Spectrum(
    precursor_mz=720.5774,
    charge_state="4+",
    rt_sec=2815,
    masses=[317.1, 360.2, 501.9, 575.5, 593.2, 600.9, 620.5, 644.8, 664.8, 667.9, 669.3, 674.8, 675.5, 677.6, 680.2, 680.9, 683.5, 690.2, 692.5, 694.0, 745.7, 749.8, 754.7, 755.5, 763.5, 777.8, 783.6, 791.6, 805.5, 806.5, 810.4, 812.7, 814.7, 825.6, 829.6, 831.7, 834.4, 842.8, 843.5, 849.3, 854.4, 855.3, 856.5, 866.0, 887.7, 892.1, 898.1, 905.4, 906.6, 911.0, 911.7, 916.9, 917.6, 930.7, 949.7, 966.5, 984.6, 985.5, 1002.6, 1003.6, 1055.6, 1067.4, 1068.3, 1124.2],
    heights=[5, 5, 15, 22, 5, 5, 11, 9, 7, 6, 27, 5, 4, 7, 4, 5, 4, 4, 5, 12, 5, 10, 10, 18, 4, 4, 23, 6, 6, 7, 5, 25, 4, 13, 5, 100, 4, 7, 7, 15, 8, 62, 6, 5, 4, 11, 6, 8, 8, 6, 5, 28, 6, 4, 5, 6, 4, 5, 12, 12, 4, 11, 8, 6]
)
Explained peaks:
317.1  b3
501.9  y9 2+
575.5  y10 2+
644.8  y17 3+
675.5  y6
749.8  y20 3+
754.7  y13 2+
783.6  y21 3+
812.7  y22 3+
831.7  y23 3+
854.4  y15 2+
855.3  y24 3+
866.0  b17 2+
905.4  y8
916.9  y26 3+
966.5  y17 2+
1002.6  y9
1067.4  y19 2+
1124.2  y20 2+
Ranked matches:
#1 MGQAGSTISN[Deamidated]SHAQPFDFPDDSQNAKK	0.70
#2 MGQAGSTISNSHAQ[Deamidated]PFDFPDDSQNAKK	0.05
#3 MGQ[Deamidated]AGSTISNSHAQPFDFPDDSQNAKK	0.05
The site of the modification is ambiguous.
From protein: Gap junction alpha-1 protein (Gja1, P23242)
Organism: Mus musculus

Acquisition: The study covers Mus musculus and Rattus norvegicus. Recorded for this sample: material: brain membrane fraction; treatment: affinity purification with anti-XKR6; method: Orbitrap Elite, CID top10. Peptides were produced with trypsin as the protease. Fragments were measured at unit resolution, so match them within 0.5 m/z.